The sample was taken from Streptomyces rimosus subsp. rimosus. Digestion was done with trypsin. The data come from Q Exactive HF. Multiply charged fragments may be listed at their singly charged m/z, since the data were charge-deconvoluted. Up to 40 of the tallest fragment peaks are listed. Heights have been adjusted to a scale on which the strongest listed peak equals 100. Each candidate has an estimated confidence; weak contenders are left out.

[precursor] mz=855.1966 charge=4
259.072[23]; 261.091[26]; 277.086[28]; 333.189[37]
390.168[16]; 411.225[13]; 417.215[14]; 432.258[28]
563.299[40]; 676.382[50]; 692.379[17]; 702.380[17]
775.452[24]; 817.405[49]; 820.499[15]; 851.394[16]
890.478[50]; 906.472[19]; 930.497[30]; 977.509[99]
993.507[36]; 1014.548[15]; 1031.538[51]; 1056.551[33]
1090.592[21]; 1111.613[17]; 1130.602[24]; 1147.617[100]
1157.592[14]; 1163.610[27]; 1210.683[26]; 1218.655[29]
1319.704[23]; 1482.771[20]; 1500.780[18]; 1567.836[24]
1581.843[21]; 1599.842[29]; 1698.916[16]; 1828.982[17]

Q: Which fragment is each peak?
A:
m/z 333.189: y3 +TGR
m/z 432.258: y4 +V
m/z 563.299: y5 +M
m/z 676.382: y6 +L
m/z 775.452: y7 +V
m/z 890.478: y8 +D
m/z 977.509: y9 +S
m/z 1090.592: y10 +L
m/z 1147.617: y11 +G
m/z 1218.655: y12 +A
m/z 1319.704: y13 +T
m/z 277.086: b2 +EM[+15.9949]
m/z 390.168: b3 +L
m/z 1500.780: b13
m/z 1599.842: b14 +V
m/z 1698.916: b15 +V
m/z 259.072: b2-H2O
m/z 1482.771: b13-H2O
m/z 1581.843: b14-H2O
m/z 411.225: int PVVD

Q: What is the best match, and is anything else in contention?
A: EM[+15.9949]LPVVDKPAIQYVVEEAATAGLSDVLMVTGR [0.99]

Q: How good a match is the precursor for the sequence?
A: Theoretical m/z = 855.1966, thus error = 0.0 ppm.

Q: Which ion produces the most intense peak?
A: m/z: 1147.617 | Ion: y11 | Description: the last 11 residues (GLSDVLMVTGR), charge 1+

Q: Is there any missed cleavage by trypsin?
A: It has none.